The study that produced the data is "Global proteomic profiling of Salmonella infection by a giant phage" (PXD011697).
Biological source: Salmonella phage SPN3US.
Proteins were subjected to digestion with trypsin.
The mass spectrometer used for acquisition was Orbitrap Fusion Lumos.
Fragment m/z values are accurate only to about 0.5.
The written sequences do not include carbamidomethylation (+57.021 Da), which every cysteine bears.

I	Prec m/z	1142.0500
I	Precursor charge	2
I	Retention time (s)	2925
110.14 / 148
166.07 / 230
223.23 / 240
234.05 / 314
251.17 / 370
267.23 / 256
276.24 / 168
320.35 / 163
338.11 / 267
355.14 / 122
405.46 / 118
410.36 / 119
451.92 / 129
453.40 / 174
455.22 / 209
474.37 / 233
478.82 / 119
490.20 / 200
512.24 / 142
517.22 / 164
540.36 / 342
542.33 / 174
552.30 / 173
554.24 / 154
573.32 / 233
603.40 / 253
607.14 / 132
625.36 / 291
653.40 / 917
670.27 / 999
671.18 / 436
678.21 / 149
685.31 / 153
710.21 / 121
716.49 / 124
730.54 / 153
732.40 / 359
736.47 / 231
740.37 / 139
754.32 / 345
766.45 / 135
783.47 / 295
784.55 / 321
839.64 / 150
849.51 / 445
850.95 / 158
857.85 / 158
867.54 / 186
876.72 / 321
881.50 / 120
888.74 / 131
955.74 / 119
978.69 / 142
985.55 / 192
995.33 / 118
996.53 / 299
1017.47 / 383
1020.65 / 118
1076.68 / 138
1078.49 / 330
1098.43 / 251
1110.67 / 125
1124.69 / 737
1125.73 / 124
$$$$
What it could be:
#1 IHPGEAM[+15.9949]DKNLYDLPPEEAK: good, 90%
Calculated mass: 2282.0889 Da | Mass error: -1.5 ppm | Share of listed intensity explained: 29%
Assignments: 110.14 (immonium H), 223.23 (a2), 251.17 (b2), 320.35 (a3), 405.46 (b4), 573.32 (y5), 670.27 (y6), 671.18 (y6 13C), 766.45 (y7-NH3 or y13²⁺), 783.47 (y7), 849.51 (b8-H2O), 867.54 (b8), 881.50 (y8-NH3), 995.33 (b9), 1017.47 (y18²⁺)